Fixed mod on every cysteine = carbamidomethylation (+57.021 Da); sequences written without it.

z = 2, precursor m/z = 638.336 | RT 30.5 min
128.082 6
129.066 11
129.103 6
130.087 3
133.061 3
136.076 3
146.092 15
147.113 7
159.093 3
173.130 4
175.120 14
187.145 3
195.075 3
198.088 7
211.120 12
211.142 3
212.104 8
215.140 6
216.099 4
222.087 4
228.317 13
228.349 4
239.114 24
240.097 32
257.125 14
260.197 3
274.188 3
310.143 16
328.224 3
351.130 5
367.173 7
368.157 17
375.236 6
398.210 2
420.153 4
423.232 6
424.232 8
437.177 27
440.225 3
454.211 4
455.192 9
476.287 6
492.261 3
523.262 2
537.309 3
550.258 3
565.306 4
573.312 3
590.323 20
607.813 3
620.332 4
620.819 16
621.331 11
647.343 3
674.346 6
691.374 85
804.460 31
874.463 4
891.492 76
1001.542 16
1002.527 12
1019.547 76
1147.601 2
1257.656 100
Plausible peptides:
1. QQQSITNTTVR: near certain, 99%
Mods: none | Calculated monoisotopic mass: 1274.6579 Da | Explained intensity: 59% | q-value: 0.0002 | Measured neutral mass: 1274.657 Da | Stretches of unproven order: none
Identified fragments:
128.082 6 ?
129.066 11 ?
129.103 6 ?
130.087 3 ?
133.061 3 ?
136.076 3 ?
146.092 15 ?
147.113 7 ?
159.093 3 ?
173.130 4 ?
175.120 14 y1
187.145 3 int(IT-CO)
195.075 3 ?
198.088 7 int(QS-H2O)
211.120 12 ?
211.142 3 ?
212.104 8 ?
215.140 6 int(IT)
216.099 4 int(QS)
222.087 4 ?
228.317 13 ?
228.349 4 ?
239.114 24 b2-H2O
240.097 32 b2-NH3
257.125 14 b2
260.197 3 ?
274.188 3 y2
310.143 16 ?
328.224 3 ?
351.130 5 ?
367.173 7 b3-H2O
368.157 17 b3-NH3
375.236 6 y3
398.210 2 ?
420.153 4 ?
423.232 6 ?
424.232 8 ?
437.177 27 ?
440.225 3 ?
454.211 4 ?
455.192 9 b4-NH3
476.287 6 y4
492.261 3 ?
523.262 2 ?
537.309 3 ?
550.258 3 ?
565.306 4 y10-H2O²⁺
573.312 3 ?
590.323 20 y5
607.813 3 ?
620.332 4 ?
620.819 16 ?
621.331 11 ?
647.343 3 ?
674.346 6 y6-NH3
691.374 85 y6
804.460 31 y7
874.463 4 y8-NH3
891.492 76 y8
1001.542 16 y9-H2O
1002.527 12 y9-NH3
1019.547 76 y9
1147.601 2 y10
1257.656 100 ?

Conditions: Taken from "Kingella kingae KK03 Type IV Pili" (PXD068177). The sample was sourced from Kingella kingae PYKK081. Proteomic identification of proteins in purified type IV pili from wild-type Kingella kingae strain KK03, used to find the minor pilins that make up the pilus. A single pilus preparation was analysed; the rest of the study used genetics, adherence, motility and transformation assays. Sample conditions: strain: KK03; genotype: wild type; material: purified type IV pili; medium: chocolate agar. The proteins had been digested by trypsin. The data come from Orbitrap Exploris 480.